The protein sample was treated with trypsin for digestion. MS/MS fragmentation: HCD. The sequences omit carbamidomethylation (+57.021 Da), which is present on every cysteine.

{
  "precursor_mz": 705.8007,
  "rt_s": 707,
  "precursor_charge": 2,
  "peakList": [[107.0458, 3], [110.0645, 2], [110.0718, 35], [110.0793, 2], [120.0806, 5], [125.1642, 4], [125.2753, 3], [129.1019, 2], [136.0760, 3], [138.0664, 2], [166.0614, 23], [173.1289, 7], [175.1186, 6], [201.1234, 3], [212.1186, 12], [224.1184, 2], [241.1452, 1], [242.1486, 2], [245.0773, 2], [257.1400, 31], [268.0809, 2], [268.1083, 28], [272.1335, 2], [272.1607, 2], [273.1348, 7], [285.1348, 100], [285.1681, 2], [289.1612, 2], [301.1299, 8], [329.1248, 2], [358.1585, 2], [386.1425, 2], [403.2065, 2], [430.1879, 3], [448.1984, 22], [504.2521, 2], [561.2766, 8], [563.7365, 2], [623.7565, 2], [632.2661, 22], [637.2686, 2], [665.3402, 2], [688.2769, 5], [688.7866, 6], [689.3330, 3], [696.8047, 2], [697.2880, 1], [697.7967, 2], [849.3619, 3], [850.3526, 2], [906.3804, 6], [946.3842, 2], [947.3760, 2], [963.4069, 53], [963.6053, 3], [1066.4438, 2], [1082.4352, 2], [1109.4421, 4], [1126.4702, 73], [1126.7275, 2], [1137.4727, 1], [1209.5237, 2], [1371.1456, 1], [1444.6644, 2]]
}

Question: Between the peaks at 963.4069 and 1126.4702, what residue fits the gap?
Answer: The peaks are 163.0633 apart, matching tyrosine (Y) with residue mass 163.0633.

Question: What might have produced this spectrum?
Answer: FHYGGCQGTNNR
Reliability: 0.99

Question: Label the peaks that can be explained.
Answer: 285.1348 b2, 1126.4702 y10, 963.4069 y9, 110.0718 immonium H, 257.1400 a2, 448.1984 b3, 632.2661 y11++, 301.1299 int. HY, 561.2766 y5, 273.1348 int. HY-CO, 906.3804 y8, 175.1186 y1, 120.0806 immonium F, 1109.4421 y10-NH3, 849.3619 y7, 689.3330 y6, 136.0760 immonium Y, 430.1879 b3-H2O, 946.3842 y9-NH3, 272.1335 y2-NH3, 696.8047 parent-H2O++, 289.1612 y2, 403.2065 y3, 623.7565 y11-NH3++, 504.2521 y4, 563.7365 y10++, 697.2880 parent-NH3++

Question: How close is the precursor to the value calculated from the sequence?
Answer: The m/z calculates to 705.8020, so the error is -1.9 ppm.

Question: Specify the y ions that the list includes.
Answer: y1, y2, y3, y4, y5, y6, y7, y8, y9, y10 and y11.

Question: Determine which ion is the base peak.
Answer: At m/z 285.1348 the ion is b2, which denotes the first 2 residues (FH), charge 1+.

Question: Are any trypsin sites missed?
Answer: No.